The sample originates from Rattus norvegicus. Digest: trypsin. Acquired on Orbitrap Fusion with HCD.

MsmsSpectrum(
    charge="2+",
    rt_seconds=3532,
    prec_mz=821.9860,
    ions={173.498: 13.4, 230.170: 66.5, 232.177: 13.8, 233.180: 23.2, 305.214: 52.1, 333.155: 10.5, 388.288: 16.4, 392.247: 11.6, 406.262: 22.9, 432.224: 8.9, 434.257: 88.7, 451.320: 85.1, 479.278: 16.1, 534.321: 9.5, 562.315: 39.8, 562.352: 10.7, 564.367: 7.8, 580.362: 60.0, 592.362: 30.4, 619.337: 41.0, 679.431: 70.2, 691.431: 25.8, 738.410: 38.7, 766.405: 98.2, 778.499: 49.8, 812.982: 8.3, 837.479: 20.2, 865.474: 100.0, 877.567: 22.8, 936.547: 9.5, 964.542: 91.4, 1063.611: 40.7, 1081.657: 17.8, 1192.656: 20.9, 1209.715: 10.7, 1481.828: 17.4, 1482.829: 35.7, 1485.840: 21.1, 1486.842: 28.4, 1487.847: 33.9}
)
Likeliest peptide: (+304.21)-EQGFVVVEK(+304.21)
Estimated confidence: 99%
Alternative assignments: none
Calculated mass: 1641.9587 Da
Precursor error: -0.8 ppm
Matched intensity: 74%
Bond coverage: 8 of 8
Neutral mass: 1641.957 Da
Stretches of unproven order: none
Fragment assignments: 305.214 is whole tag; 333.155 is QGF internal; 406.262 is a1; 432.224 is QGFV internal; 434.257 is b1; 451.320 is y1; 534.321 is a2; 562.315 is b2; 562.352 is y2-H2O; 580.362 is y2; 619.337 is b3; 679.431 is y3; 738.410 is a4; 766.405 is b4; 778.499 is y4; 812.982 is prec-H2O 2+; 837.479 is a5; 865.474 is b5; 877.567 is y5; 936.547 is a6; 964.542 is b6; 1063.611 is b7; 1081.657 is y7; 1192.656 is b8; 1209.715 is y8